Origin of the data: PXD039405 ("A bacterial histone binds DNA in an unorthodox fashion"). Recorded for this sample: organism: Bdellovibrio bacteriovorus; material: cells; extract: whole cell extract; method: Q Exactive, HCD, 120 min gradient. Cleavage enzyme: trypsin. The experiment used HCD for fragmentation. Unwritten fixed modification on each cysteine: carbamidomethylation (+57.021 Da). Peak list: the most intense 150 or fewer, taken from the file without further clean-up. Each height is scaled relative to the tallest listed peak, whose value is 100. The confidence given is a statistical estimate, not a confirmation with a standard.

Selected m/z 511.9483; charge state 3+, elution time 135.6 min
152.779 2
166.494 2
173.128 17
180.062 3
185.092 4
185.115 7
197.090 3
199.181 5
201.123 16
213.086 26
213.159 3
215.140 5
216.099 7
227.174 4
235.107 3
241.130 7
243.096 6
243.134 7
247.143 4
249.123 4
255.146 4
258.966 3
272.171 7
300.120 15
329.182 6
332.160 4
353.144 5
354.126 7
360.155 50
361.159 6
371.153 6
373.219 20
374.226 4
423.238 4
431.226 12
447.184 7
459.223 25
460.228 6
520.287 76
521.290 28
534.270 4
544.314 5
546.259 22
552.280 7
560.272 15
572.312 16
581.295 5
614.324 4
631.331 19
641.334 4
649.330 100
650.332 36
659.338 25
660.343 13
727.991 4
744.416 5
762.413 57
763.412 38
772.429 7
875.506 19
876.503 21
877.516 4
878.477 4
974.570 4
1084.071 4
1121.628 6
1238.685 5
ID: ISPDFVLLEFTRP
Chance of being right: 99%
Modifications: none | Elemental formula: C73H112N16O20 | Monoisotopic mass: 1532.8239 Da | Intensity explained: 78% | Protein: Glycosyltransferase RgtA/B/C/D-like domain-containing protein (B9G79_00550, A0A1Z3ND31) | Position in protein: 394-406 | Precursor neutral mass: 1532.823 Da | Residues the ladder does not order: I1-S2, P3-D4, R12-P13
Assigned peaks: {"649.330": "y5", "520.287": "y4", "762.413": "y6", "360.155": "internal-PDF", "763.412": "y6 M+1", "650.332": "y5 M+1", "521.290": "y4 M+1", "213.086": "internal-PD", "459.223": "internal-PDFV", "659.338": "b6", "373.219": "y3", "875.506": "y7", "173.128": "a2", "201.123": "b2", "572.312": "internal-PDFVL", "300.120": "internal-SPD", "560.272": "b5", "660.343": "b6 M+1", "243.134": "internal-LE", "772.429": "b7", "447.184": "internal-SPDF", "272.171": "y2", "460.228": "internal-PDFV M+1", "361.159": "internal-PDF M+1", "1121.628": "y9", "215.140": "internal-LE-CO", "199.181": "internal-LL-CO", "534.270": "internal-EFTR", "247.143": "internal-FV", "974.570": "y8", "249.123": "internal-FT", "641.334": "b6-H2O", "185.092": "internal-SP", "374.226": "y3 M+1", "255.146": "y2-NH3", "227.174": "internal-LL", "213.159": "internal-VL"}